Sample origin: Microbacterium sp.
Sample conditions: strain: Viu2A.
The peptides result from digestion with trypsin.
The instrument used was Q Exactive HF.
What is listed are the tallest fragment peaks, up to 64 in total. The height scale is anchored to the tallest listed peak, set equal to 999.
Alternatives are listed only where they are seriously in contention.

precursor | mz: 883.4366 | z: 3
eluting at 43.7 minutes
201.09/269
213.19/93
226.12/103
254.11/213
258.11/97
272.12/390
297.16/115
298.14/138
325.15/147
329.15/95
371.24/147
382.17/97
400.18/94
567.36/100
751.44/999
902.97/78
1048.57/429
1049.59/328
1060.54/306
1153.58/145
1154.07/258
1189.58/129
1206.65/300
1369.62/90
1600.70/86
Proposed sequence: EAAAGEGSATPARGTDGTPAEPSPVPVR
Certainty: fairly confident, 90%
Other possibilities: -
Molecular formula: C110H178N34O42
Calculated mass: 2647.2838 Da
Intensity explained: 77%
Backbone bonds with an ion: 10 of 27
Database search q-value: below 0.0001
Annotated peaks: 201.09 b2, 254.11 b3-18, 258.11 int AGE, 272.12 b3, 298.14 int PAE, 325.15 b4-18, 329.15 int AAGE, 371.24 y3, 382.17 b5-18, 400.18 b5, 567.36 y5, 751.44 y7, 1048.57 y10, 1060.54 y22^2+, 1153.58 y24^2+, 1206.65 y12, 1600.70 b18